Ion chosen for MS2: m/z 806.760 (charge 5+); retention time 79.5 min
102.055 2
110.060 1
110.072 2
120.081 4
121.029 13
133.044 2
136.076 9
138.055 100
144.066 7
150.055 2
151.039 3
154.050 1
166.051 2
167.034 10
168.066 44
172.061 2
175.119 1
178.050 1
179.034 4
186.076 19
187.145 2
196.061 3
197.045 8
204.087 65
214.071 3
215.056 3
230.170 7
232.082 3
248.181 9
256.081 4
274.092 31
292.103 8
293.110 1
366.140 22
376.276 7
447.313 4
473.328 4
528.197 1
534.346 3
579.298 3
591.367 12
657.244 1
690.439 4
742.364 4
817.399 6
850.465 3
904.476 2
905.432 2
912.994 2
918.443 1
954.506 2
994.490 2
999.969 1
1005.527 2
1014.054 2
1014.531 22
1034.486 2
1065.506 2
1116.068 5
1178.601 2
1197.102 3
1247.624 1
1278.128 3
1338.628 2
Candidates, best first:
  [TMT6plex]-N[Glycan:HexNAc4Hex5NeuAc2]SSLC[Carbamidomethyl]ALC[Carbamidomethyl]VGSAK[TMT6plex]: very likely
Modifications: a TMT 6/10/11-plex tag on the N-terminus, an N-glycan of composition HexNAc4Hex5NeuAc2 on N1, carbamidomethylation on C5, carbamidomethylation on C8 and a TMT 6/10/11-plex tag on K13; Elemental formula: C154[13C]8H271N25[15N]2O85S2; Share of listed intensity explained: 74%; From protein: Serotransferrin (TF, A0ABI7XZV6); Location: 517-529; Measured neutral mass: 4028.764 Da
Fragment annotation:
ion	m/z
imm(C(cam))	133.044
ox HexNAc fragment	138.055
ox HexNAc fragment	144.066
ox HexNAc-2H2O	168.066
ox HexNAc-H2O	186.076
ox HexNAc	204.087
intact tag	230.170
ox NeuAc-H2O	274.092
ox NeuAc	292.103
ox HexHexNAc	366.140
y1	376.276
y2	447.313
ox Hex2HexNAc	528.197
y3	534.346
y4	591.367
y5	690.439
y6	850.465
Y0++	912.994
Y1++	1014.531
Y2++	1116.068
Y3++	1197.102
Y4++	1278.128

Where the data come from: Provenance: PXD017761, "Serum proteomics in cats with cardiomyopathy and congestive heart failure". The biological material was derived from Felis catus. The sample: material: serum. Protein digestion was performed with trypsin. Spectra were acquired on Q Exactive.